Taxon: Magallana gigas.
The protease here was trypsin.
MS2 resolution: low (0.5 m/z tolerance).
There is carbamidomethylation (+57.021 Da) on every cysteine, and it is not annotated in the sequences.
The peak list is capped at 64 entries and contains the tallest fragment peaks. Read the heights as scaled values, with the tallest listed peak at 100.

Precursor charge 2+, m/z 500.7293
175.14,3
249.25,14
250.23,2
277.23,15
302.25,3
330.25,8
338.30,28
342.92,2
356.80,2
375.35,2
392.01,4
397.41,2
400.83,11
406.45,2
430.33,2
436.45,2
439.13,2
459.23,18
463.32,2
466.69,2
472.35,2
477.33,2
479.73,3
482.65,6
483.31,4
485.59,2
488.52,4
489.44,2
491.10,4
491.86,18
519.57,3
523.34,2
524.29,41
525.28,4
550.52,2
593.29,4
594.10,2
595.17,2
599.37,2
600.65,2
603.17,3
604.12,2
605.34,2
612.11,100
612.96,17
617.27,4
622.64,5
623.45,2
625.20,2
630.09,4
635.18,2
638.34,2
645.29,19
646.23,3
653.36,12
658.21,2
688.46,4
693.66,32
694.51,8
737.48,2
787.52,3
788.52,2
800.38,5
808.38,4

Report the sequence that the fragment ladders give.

The precursor ion (m/z 500.7293, charge 2+) has a neutral mass of 999.444 Da.

y ions in order from the C-terminus, measured from water plus a proton (19.018):
y1 175.14: +156.12 = R
y2 338.30: +163.16 = Y
y3 524.29: +185.99 = W
y4 653.36: +129.07 = E
y5 800.38: +147.02 = F
Going from the last y ion to the whole peptide (MH+): 200.07 = possibly A + E, or L/I + S, or T + V

Together the steps give [200.07]FEWYR, with each open stretch written as its mass.

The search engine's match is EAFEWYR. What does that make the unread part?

200.07 Da is EA, whose residues add up to 200.080.
Peptide mass: 999.445 Da (calculated).

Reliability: confident
Ion assignments: {"y3": 524.29, "y2": 338.30, "b5-H2O": 645.29, "precursor-H2O++": 491.86, "b4-H2O": 459.23, "y4": 653.36, "y5++": 400.83, "b3-H2O": 330.25, "y5": 800.38, "b6-H2O": 808.38, "y3 13C": 525.28, "y1": 175.14, "b5-H2O 13C": 646.23}